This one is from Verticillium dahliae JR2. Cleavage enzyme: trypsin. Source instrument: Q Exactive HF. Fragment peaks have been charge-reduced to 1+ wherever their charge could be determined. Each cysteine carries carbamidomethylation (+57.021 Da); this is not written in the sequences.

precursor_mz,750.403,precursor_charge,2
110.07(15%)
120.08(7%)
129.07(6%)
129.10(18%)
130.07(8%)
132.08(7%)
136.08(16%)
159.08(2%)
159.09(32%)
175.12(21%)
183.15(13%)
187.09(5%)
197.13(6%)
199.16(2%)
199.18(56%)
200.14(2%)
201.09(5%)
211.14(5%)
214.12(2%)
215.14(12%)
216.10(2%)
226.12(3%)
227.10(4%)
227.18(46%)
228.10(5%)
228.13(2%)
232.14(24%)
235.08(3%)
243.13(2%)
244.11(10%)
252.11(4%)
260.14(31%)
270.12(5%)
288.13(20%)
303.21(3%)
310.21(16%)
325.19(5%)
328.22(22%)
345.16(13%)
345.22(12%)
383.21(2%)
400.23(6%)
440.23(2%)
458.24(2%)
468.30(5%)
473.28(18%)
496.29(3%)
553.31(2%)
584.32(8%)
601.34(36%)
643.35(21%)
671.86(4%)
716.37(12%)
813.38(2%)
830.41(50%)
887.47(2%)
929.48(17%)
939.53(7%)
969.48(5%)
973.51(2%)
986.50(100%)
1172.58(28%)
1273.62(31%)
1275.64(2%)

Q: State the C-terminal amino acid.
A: Residue: arginine (R).

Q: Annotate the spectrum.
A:
mz,ion
129.07,GA internal
159.09,imm. W
175.12,y1
197.13,LT-H2O internal
199.18,a2
214.12,VN internal
215.14,LT internal
227.18,b2
232.14,y2
244.11,WG internal
260.14,TW-CO internal
270.12,TW-H2O internal
288.13,TW internal
310.21,b3-H2O
328.22,b3
345.16,TWG internal
345.22,y3
458.24,LTWG internal
473.28,y5
496.29,b4-H2O
584.32,y6-NH3
601.34,y6
716.37,y7
813.38,y8-NH3
830.41,y8
929.48,y9
969.48,y10-NH3
986.50,y10
1172.58,y11
1273.62,y12

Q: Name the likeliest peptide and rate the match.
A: ILTWGVNDQGALGR
How sure: very strong
Next best: none

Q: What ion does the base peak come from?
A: mz=986.50; ion=y10; description=the last 10 residues (GVNDQGALGR), charge 1+